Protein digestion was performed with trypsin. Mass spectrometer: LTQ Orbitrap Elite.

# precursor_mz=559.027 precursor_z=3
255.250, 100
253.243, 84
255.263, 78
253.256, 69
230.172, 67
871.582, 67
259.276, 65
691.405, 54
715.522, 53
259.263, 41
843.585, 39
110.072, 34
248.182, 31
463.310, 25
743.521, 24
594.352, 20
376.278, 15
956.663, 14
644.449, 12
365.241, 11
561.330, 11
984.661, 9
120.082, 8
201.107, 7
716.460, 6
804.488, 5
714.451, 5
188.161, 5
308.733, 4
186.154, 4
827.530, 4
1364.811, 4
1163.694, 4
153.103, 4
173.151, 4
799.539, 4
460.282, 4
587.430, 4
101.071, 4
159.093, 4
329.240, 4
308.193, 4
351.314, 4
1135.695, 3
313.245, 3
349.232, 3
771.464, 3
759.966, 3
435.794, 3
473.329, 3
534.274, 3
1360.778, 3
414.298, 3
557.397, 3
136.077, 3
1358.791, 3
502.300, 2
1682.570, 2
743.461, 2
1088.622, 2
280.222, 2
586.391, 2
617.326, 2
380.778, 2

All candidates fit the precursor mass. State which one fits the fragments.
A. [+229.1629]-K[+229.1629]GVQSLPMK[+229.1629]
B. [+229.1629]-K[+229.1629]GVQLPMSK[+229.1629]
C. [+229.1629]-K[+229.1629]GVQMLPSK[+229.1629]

Candidate B.

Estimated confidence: confident, 99%
Peak labels:
  376.278 y1+
  463.310 y2+
  594.352 y3+
  691.405 y4+
  804.488 y5+
  587.430 b1+
  644.449 b2+
  743.521 b3+
  871.582 b4+
  984.661 b5+
  715.522 a3+
  843.585 a4+
  956.663 a5+
  101.071 imm Q
  230.172 intact tag